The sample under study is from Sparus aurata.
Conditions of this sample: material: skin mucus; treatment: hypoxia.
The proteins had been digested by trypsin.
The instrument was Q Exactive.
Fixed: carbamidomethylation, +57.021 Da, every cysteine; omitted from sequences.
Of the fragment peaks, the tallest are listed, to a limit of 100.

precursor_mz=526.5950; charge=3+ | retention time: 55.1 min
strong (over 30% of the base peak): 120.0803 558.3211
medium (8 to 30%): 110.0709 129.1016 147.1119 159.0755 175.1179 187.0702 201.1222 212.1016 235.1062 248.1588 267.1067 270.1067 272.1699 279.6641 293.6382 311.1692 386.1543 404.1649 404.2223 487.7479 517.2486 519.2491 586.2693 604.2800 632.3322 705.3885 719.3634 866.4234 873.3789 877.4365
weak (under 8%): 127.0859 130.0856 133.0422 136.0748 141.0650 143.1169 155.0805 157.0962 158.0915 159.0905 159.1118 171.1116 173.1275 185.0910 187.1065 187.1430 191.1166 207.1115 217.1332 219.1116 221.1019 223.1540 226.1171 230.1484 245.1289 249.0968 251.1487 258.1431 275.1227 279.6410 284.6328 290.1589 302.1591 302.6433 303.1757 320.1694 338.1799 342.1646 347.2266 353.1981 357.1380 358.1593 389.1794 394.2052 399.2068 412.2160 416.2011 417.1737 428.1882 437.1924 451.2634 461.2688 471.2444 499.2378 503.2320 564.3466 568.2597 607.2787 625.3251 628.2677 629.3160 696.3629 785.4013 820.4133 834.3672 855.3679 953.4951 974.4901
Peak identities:
y1 +K 147.1119
y2 +T 248.1588
y3 +V 347.2266
y4 +N 461.2688
y5 +P 558.3211
y5²⁺ 279.6641
y6 +F 705.3885
y6²⁺ 353.1981
y7 +D 820.4133
y8 +G 877.4365
y9 +P 974.4901
y9²⁺ 487.7479
b2 +EH 267.1067
b3 +H 404.1649
b4 +I 517.2486
b5 +S 604.2800
b5²⁺ 302.6433
b8 +PGD 873.3789
b8²⁺ 437.1924
y1-H2O 129.1016
y1-NH3 130.0856
y2-H2O 230.1484
b2-H2O 249.0968
b3-H2O 386.1543
b4-H2O 499.2378
b5-H2O 586.2693
b5-H2O²⁺ 293.6382
b6-H2O²⁺ 342.1646
b8-H2O 855.3679
b8-H2O²⁺ 428.1882
int PG-CO 127.0859
int PG 155.0805
int SP-CO 157.0962
int IS-CO 173.1275
int SP 185.0910
int IS 201.1222
int PN 212.1016
int FP-CO 217.1332
int HI-CO 223.1540
int FP 245.1289
int HI 251.1487
int PGD 270.1067
int HH 275.1227
int PNV 311.1692
int HIS-H2O 320.1694
int HIS 338.1799
int SPGD 357.1380
int PNVT 412.2160
int PGDF 417.1737
int PGDFPN 628.2677
imm. H 110.0709
imm. F 120.0803
Shortlist:
- EHHISPGDFPNVTK (99%)
Modified residues: none
Calculated monoisotopic mass: 1576.7634 Da
Matched intensity: 67%
Backbone bonds with an ion: 12 of 13
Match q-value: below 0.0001
Source protein: EH-domain containing 4 (ehd4, A0A671V8X3)
Observed mass: 1576.763 Da